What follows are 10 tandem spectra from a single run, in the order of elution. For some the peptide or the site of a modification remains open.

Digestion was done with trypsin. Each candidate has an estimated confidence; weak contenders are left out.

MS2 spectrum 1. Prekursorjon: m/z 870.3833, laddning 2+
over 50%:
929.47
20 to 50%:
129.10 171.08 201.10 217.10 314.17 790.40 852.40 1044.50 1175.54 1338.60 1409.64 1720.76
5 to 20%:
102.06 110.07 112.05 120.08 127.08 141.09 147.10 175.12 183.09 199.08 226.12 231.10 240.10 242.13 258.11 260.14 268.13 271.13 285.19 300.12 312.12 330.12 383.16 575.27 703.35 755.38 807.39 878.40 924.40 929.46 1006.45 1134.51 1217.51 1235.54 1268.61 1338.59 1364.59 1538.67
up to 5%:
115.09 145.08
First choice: EAEAYMDPEKAEEAR selected as M+1
Conf.: confident
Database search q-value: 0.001
Precursor neutral mass: 1738.752 Da (M+1 peak)
Annotated peaks:
102.06: a(1)
175.12: y(1)
312.12: b(3)-H2O
383.16: b(4)-H2O
575.27: y(5)
929.47: y(8)
1044.50: y(9)
1175.54: y(10)
1217.51: b(11)-H2O
1235.54: b(11)
1338.60: y(11)
1409.64: y(12)
1538.67: y(13)

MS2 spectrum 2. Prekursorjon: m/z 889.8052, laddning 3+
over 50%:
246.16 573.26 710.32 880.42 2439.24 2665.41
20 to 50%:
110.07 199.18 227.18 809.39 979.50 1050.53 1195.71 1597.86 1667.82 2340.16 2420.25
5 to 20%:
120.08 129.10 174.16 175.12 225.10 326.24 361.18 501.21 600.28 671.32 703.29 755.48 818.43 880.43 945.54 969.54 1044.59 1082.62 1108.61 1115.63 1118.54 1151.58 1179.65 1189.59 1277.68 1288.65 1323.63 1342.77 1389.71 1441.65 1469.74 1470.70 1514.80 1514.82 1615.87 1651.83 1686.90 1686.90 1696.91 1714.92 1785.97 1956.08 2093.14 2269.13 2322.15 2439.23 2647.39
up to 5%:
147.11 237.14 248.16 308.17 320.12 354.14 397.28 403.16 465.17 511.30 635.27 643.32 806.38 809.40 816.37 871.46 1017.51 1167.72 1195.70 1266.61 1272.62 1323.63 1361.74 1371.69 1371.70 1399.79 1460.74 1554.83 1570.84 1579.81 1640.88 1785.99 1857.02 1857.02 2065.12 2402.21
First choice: LIVATTRPETIFGDTAVAVHPDDAR selected as M+2
Conf.: confident
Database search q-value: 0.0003
Precursor neutral mass: 2666.394 Da (M+2 peak)
Annotated peaks:
110.07: immonium H
120.08: immonium F
199.18: a(2)
227.18: b(2)
237.14: internal VH
246.16: y(2)
308.17: internal AVH
320.12: internal FGD
326.24: b(3)
361.18: y(3)
397.28: b(4)
465.17: internal HPDD
573.26: y(5)
710.32: y(6)
755.48: b(7)
809.39: y(7)
880.42: y(8)
969.54: b(19)-H2O²⁺
979.50: y(9)
1050.53: y(10)
1082.62: b(10)
1151.58: y(11)
1195.70: b(11)
1266.61: y(12)
1323.63: y(13)
1342.77: b(12)
1399.79: b(13)
1470.70: y(14)
1514.82: b(14)
1597.86: b(15)-H2O
1615.87: b(15)
1686.90: b(16)
1785.97: b(17)
1857.02: b(18)
1956.08: b(19)
2093.14: b(20)
2269.13: y(21)
2322.15: y(22)-H2O
2340.16: y(22)
2420.25: b(23)
2439.23: y(23)
2665.41: prec

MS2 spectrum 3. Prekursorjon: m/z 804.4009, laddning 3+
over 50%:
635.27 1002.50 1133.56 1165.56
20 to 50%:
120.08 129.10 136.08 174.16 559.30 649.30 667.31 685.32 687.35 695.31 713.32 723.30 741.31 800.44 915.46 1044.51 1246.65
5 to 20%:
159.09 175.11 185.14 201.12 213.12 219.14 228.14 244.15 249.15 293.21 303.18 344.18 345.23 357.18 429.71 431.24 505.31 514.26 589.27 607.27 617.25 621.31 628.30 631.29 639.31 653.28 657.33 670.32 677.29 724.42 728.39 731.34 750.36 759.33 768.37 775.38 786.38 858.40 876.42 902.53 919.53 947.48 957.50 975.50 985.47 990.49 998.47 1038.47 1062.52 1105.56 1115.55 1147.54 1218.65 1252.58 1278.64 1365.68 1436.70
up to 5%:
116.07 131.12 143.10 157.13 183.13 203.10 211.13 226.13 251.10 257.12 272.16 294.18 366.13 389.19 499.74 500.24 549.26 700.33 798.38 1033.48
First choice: LREN(+0.98)NFTVSAIYSDLQQQQR
Conf.: probable
Competing matches: LRENN(+0.98)FTVSAIYSDLQQQQR, unlikely
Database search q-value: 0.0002
Precursor neutral mass: 2410.181 Da
Annotated peaks (first sequence):
120.08: immonium F
136.08: immonium Y
251.10: internal YS
257.12: internal QQ
272.16: internal SAI
303.18: y(2)
344.18: y(5)²⁺
357.18: internal DLQ
366.13: internal YSD
429.71: b(7)-H2O²⁺
431.24: y(3)
514.26: b(4)
559.30: y(4)
628.30: b(5)
670.32: y(5)-NH3
687.35: y(5)
775.38: b(6)
800.44: y(6)
858.40: b(7)-H2O
876.42: b(7)
915.46: y(7)
975.50: b(8)
985.47: y(8)-NH3
998.47: y(17)-NH3²⁺
1002.50: y(8)
1044.51: b(9)-H2O
1062.52: b(9)
1105.56: a(10)
1115.55: b(10)-H2O
1133.56: b(10)
1147.54: y(9)-H2O
1165.56: y(9)
1218.65: a(11)
1246.65: b(11)
1278.64: y(10)
1436.70: y(12)

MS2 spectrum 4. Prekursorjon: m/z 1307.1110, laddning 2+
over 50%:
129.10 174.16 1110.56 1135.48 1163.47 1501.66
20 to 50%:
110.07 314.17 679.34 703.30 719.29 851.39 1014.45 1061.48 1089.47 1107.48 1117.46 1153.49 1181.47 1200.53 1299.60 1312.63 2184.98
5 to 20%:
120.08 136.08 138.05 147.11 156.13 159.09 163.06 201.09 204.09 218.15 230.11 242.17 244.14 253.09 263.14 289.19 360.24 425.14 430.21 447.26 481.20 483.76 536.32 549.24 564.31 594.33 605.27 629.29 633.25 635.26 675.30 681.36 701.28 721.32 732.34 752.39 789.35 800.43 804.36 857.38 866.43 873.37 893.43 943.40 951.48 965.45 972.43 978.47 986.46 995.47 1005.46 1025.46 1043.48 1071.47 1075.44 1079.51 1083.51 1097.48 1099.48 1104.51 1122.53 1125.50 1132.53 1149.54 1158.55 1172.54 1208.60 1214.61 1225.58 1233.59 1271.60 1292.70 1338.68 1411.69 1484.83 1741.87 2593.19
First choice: AELIHDGDYWVSDPFNASFSAAAK selected as M+2
Conf.: confident
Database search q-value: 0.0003
Precursor neutral mass: 2612.207 Da (M+2 peak)
Annotated peaks:
110.07: immonium H
120.08: immonium F
129.10: y(1)-H2O
136.08: immonium Y
147.11: y(1)
159.09: immonium W
218.15: y(2)
230.11: internal SAA
289.19: y(3)
314.17: b(3)
425.14: internal HDGD
430.21: internal PFNA
447.26: y(5)
536.32: a(5)
564.31: b(5)
594.33: y(6)
679.34: b(6)
681.36: y(7)
752.39: y(8)
851.39: b(8)
866.43: y(9)
986.46: a(9)
1014.45: b(9)
1110.56: y(11)
1149.54: y(21)²⁺
1172.54: a(10)
1200.53: b(10)
1225.58: y(12)
1271.60: a(11)
1299.60: b(11)
1312.63: y(13)
1411.69: y(14)
1501.66: b(13)
2184.98: y(20)

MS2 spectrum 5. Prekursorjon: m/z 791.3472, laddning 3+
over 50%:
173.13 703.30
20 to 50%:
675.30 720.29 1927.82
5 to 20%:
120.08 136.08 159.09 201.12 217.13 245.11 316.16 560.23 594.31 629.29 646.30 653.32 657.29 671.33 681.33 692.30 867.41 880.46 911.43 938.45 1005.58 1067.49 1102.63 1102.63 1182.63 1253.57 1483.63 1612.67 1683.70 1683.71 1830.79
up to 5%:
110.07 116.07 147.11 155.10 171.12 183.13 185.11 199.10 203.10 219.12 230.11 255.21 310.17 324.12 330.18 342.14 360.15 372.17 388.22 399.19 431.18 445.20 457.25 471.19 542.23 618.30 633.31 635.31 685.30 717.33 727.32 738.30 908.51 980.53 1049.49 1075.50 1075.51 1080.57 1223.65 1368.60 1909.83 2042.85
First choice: SIEDPFAEDDWEAWSHFYK
Conf.: confident
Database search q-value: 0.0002
Precursor neutral mass: 2371.020 Da
Peptide ends: one end was not made by the enzyme
Annotated peaks:
110.07: immonium H
120.08: immonium F
136.08: immonium Y
147.11: y(1)
159.09: immonium W
173.13: a(2)
201.12: b(2)
310.17: y(2)
372.17: internal SHF
457.25: y(3)
560.23: internal PFAED
594.31: y(4)
681.33: y(5)
867.41: y(6)
938.45: y(7)
1049.49: y(8)-H2O
1067.49: y(8)
1253.57: y(9)
1368.60: y(10)
1483.63: y(11)
1612.67: y(12)
1683.71: y(13)
1830.79: y(14)
1909.83: y(15)-H2O
1927.82: y(15)
2042.85: y(16)

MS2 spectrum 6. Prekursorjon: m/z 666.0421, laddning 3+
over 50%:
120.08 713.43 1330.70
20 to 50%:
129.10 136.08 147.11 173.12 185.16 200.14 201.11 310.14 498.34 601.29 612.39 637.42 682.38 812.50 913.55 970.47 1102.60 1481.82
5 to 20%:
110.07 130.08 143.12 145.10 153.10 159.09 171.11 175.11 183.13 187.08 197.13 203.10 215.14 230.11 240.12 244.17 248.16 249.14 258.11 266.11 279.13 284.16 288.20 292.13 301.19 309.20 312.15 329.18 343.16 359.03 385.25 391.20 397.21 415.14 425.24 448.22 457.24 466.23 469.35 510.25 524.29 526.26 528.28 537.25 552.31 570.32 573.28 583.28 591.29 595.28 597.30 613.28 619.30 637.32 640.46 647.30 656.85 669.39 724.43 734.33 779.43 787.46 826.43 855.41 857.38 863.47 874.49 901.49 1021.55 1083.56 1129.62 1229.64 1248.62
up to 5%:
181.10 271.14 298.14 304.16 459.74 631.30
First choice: TAGVQIVADDLTVTNPLRI
Conf.: confident
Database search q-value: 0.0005
Precursor neutral mass: 1995.104 Da
Peptide ends: one end was not made by the enzyme
Annotated peaks:
145.10: a(2)
230.11: b(3)
288.20: y(2)
301.19: a(4)
329.18: b(4)
457.24: b(5)
498.34: y(4)
570.32: b(6)
612.39: y(5)
669.39: b(7)
713.43: y(6)
812.50: y(7)
913.55: y(8)
1083.56: b(11)

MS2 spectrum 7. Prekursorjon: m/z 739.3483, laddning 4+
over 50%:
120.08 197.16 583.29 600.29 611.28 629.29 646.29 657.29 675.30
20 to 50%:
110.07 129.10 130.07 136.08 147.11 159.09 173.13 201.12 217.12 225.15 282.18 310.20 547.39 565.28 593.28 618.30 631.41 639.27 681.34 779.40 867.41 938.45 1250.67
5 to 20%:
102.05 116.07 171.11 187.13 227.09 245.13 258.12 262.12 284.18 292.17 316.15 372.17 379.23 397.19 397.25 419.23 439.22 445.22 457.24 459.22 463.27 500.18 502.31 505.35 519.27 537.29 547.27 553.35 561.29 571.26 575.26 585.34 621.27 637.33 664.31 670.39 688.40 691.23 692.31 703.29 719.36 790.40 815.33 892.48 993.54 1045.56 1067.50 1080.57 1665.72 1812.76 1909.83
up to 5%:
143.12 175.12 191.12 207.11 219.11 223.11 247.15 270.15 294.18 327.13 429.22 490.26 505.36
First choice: KYPIVSIEDPFAED(-18.01)DWEAWSHFYK
Conf.: unlikely
Competing matches: KYPIVSIEDPFAEDD(-18.01)WEAWSHFYK, unlikely; KYPIVSIEDPFAE(-18.01)DDWEAWSHFYK, unlikely
Precursor neutral mass: 2953.364 Da
Annotated peaks (first sequence):
102.05: immonium E
110.07: immonium H
120.08: immonium F
136.08: immonium Y
159.09: immonium W
292.17: b(2)
457.24: y(3)
502.31: b(4)
664.31: y(5)-NH3
670.39: b(6)-H2O
681.34: y(5)
688.40: b(6)
867.41: y(6)
938.45: y(7)
1045.56: b(9)
1067.50: y(8)
1665.72: y(13)
1812.76: y(14)
1909.83: y(15)

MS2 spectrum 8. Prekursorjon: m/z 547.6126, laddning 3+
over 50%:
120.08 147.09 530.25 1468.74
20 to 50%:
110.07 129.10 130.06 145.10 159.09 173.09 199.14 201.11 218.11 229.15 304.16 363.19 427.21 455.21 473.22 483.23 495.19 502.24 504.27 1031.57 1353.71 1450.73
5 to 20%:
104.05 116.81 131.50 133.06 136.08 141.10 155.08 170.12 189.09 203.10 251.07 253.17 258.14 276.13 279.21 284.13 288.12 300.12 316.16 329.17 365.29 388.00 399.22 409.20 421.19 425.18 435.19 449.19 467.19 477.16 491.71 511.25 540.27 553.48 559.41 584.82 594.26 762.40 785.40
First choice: ATN(+0.98)GGAHGVINVSVSEK
Conf.: likely
Precursor neutral mass: 1639.816 Da
Annotated peaks:
145.10: a(2)
155.08: b(2)-H2O
173.09: b(2)
258.14: y(2)-H2O
288.12: b(3)
363.19: y(3)
584.82: y(11)²⁺
762.40: y(7)
785.40: y(16)²⁺
1031.57: y(10)
1353.71: y(14)
1450.73: y(15)-H2O
1468.74: y(15)

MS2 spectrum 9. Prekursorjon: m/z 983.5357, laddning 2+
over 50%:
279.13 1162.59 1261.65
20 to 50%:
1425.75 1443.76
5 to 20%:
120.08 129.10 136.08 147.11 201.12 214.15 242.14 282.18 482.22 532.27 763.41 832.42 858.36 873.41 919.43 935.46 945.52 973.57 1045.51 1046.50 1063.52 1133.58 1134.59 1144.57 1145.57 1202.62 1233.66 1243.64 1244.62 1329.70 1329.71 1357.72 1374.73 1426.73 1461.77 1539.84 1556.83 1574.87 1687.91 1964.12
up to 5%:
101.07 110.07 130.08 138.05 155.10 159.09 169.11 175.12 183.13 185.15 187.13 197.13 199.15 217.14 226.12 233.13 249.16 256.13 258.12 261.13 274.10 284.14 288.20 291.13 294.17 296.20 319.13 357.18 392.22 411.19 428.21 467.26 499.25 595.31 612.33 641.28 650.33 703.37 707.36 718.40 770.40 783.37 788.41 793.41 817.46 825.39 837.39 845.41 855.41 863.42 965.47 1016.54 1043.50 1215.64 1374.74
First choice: QLDAALAQHDVVISLIPY
Conf.: confident
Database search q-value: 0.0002
Precursor neutral mass: 1965.057 Da
Peptide ends: one end was not made by the enzyme
Annotated peaks:
101.07: a(1)
110.07: immonium H
136.08: immonium Y
199.15: internal VV
201.12: internal IS
279.13: y(2)
357.18: b(3)
392.22: y(3)
411.19: b(4)-NH3
428.21: b(4)
482.22: b(5)-NH3
499.25: b(5)
532.27: b(10)²⁺
595.31: b(6)-NH3
612.33: b(6)
793.41: b(8)-H2O
1045.51: b(10)-H2O
1046.50: b(10)-NH3
1063.52: b(10)
1134.59: a(11)
1144.57: b(11)-H2O
1145.57: b(11)-NH3
1162.59: b(11)
1233.66: a(12)
1243.64: b(12)-H2O
1244.62: b(12)-NH3
1261.65: b(12)
1357.72: b(13)-NH3
1374.74: b(13)
1443.76: b(14)-H2O
1461.77: b(14)
1556.83: b(15)-H2O
1574.87: b(15)
1687.91: b(16)

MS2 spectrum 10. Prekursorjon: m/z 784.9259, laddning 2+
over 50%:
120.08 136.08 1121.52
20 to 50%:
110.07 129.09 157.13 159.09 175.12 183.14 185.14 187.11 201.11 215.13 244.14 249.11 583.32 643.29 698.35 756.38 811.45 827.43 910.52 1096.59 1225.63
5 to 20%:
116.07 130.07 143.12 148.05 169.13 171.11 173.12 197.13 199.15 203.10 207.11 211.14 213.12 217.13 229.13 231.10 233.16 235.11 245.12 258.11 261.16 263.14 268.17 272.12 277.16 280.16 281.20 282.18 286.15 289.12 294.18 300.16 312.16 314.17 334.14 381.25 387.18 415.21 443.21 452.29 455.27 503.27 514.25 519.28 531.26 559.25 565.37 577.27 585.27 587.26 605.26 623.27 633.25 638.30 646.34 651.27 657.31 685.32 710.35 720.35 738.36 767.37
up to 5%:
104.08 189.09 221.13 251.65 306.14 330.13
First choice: DVGAKWVILGHSER selected as M+2
Conf.: confident
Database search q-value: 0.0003
Precursor neutral mass: 1567.837 Da (M+2 peak)
Annotated peaks:
110.07: immonium H
175.12: y(1)
187.11: a(2)
272.12: b(3)
286.15: y(2)-H2O
585.27: y(5)
698.35: y(6)
811.45: y(7)
910.52: y(8)
1096.59: y(9)